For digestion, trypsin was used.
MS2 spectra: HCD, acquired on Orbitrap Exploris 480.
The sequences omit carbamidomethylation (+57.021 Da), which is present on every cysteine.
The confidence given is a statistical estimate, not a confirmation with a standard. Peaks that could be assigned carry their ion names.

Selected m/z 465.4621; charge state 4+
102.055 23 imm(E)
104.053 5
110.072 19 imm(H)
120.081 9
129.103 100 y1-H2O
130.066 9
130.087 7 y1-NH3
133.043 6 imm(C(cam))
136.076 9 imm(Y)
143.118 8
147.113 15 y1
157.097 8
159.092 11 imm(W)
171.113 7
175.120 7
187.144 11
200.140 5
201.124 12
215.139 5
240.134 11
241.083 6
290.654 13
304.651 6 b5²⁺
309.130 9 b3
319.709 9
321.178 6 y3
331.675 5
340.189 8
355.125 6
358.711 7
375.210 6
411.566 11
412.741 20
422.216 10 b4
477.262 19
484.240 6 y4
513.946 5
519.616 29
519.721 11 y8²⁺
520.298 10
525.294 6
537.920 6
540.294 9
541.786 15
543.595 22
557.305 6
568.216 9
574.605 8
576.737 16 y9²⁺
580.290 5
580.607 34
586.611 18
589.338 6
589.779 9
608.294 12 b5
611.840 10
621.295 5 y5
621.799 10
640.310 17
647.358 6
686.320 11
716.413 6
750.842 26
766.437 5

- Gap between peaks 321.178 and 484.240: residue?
  The gap equals 163.062 and corresponds to tyrosine (Y), which has a residue mass of 163.063.

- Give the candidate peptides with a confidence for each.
  GNHLWVNCEQHYSSK
Match confidence: very high

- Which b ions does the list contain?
  b3, b4 and b5.